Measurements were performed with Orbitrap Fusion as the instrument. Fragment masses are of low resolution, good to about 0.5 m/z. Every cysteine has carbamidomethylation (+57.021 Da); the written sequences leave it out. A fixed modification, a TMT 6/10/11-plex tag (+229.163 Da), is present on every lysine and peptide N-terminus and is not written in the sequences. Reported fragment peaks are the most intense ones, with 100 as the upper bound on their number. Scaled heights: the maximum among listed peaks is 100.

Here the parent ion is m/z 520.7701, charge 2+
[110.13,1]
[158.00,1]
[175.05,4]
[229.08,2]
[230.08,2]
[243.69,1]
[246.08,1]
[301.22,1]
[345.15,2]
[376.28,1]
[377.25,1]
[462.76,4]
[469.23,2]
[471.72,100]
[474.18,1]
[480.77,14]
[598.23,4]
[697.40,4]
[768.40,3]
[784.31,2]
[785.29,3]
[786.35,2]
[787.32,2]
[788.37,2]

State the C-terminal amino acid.
R, arginine.

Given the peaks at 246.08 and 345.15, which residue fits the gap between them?
The distance between the peaks is 99.07, which fits the residue mass of valine (V), 99.07.

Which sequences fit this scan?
{"AVS(ph)EVAR": 0.90}

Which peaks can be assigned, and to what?
175.05  y1
246.08  y2
345.15  y3
469.23  b3-H3PO4
471.72  parent-H3PO4++
598.23  b4-H3PO4
697.40  b5-H3PO4
768.40  b6-H3PO4

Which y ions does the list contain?
y1, y2 and y3.